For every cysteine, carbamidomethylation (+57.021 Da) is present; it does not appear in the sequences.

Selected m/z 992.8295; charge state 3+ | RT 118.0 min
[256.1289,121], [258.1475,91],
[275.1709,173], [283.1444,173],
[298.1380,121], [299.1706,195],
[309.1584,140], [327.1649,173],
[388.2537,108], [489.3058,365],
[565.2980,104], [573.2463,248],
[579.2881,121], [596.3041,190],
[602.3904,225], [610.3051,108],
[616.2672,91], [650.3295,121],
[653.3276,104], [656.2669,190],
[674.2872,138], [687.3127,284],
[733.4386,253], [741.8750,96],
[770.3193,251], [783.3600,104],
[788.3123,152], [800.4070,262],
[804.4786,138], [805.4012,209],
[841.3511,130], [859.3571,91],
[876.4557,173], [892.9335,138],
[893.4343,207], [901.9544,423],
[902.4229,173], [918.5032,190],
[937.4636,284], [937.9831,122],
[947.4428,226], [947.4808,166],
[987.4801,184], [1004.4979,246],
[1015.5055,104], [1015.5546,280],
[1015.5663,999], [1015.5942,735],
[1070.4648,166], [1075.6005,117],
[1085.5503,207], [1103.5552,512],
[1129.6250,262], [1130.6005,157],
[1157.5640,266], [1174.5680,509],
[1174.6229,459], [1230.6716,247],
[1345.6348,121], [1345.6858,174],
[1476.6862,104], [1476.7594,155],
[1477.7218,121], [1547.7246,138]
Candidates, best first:
1. AINPEAGFFGVAPGTAMDTNPNAMLTIQK [confident, 99%]
Mods: none
Formula: C131H206N34O41S2
Share of listed intensity explained: 56%
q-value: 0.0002
Annotated peaks:
[256.1289,121] = internal-PGT, [258.1475,91] = y2-NH3,
[275.1709,173] = y2, [283.1444,173] = ?,
[298.1380,121] = ?, [299.1706,195] = b3,
[309.1584,140] = ?, [327.1649,173] = ?,
[388.2537,108] = y3, [489.3058,365] = y4,
[565.2980,104] = y10++, [573.2463,248] = ?,
[579.2881,121] = b6-NH3, [596.3041,190] = b6,
[602.3904,225] = y5, [610.3051,108] = ?,
[616.2672,91] = ?, [650.3295,121] = ?,
[653.3276,104] = b7, [656.2669,190] = ?,
[674.2872,138] = ?, [687.3127,284] = ?,
[733.4386,253] = y6, [741.8750,96] = ?,
[770.3193,251] = ?, [783.3600,104] = b8-NH3,
[788.3123,152] = ?, [800.4070,262] = b8,
[804.4786,138] = y7, [805.4012,209] = ?,
[841.3511,130] = ?, [859.3571,91] = ?,
[876.4557,173] = ?, [892.9335,138] = y17-H2O++,
[893.4343,207] = y17-NH3++, [901.9544,423] = y17++,
[902.4229,173] = ?, [918.5032,190] = y8,
[937.4636,284] = y18++, [937.9831,122] = ?,
[947.4428,226] = ?, [947.4808,166] = b9,
[987.4801,184] = b10-NH3, [1004.4979,246] = b10,
[1015.5055,104] = y20++, [1015.5546,280] = ?,
[1015.5663,999] = y9, [1015.5942,735] = ?,
[1070.4648,166] = ?, [1075.6005,117] = ?,
[1085.5503,207] = b11-H2O, [1103.5552,512] = b11,
[1129.6250,262] = y10, [1130.6005,157] = ?,
[1157.5640,266] = b12-NH3, [1174.5680,509] = b12,
[1174.6229,459] = ?, [1230.6716,247] = y11,
[1345.6348,121] = ?, [1345.6858,174] = y12,
[1476.6862,104] = ?, [1476.7594,155] = ?,
[1477.7218,121] = ?, [1547.7246,138] = ?

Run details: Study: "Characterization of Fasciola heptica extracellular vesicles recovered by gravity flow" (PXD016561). Origin (species): Fasciola hepatica. Sample details: material: extracellular vesicles from excretory-secretory products; time: adult stage, 5 h culture; extract: gravity flow dialysis isolation. The peptides come from proteins digested with trypsin.